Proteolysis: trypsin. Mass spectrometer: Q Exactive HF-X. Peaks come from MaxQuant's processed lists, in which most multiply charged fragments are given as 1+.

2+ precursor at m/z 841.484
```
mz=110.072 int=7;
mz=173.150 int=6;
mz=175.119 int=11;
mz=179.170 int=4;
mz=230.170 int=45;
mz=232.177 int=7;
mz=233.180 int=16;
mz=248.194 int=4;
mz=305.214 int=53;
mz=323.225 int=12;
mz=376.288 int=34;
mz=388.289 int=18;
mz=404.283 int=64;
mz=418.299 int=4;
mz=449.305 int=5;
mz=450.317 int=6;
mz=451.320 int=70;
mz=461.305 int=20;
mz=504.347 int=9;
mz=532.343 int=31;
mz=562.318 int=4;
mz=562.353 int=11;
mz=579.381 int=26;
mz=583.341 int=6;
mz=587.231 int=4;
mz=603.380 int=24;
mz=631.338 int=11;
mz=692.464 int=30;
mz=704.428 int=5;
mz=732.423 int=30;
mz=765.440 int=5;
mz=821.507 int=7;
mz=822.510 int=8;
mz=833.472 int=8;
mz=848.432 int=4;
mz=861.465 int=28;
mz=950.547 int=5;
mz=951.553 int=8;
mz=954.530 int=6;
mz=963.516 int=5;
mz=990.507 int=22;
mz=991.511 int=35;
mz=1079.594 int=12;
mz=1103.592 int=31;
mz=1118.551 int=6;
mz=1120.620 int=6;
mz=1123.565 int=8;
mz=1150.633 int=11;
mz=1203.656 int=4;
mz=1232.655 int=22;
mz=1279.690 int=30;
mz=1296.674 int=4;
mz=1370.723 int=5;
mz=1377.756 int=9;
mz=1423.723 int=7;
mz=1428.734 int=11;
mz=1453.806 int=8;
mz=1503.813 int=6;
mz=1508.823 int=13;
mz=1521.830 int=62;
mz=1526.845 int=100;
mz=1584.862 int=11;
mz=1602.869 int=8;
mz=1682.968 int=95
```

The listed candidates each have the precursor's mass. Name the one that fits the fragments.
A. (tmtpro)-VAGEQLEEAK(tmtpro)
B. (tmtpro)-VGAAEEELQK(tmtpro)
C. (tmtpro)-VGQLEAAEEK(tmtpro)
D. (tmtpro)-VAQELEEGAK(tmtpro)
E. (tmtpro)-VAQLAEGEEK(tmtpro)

Selected: B, (tmtpro)-VGAAEEELQK(tmtpro). Matched b and y ions per candidate: 4 for A, 15 for B, 3 for C, 8 for D and 4 for E.

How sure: high, 99%
Labelled peaks:
305.214	cleaved tag
376.288	a(1)
404.283	b(1)
451.320	y(1)
461.305	b(2)
504.347	a(3)
532.343	b(3)
562.353	y(2)-NH3
579.381	y(2)
603.380	b(4)
631.338	y(9)-NH3 2+
692.464	y(3)
704.428	a(5)
732.423	b(5)
821.507	y(4)
833.472	a(6)
861.465	b(6)
950.547	y(5)
990.507	b(7)
1079.594	y(6)
1103.592	b(8)
1150.633	y(7)
1203.656	y(8)-H2O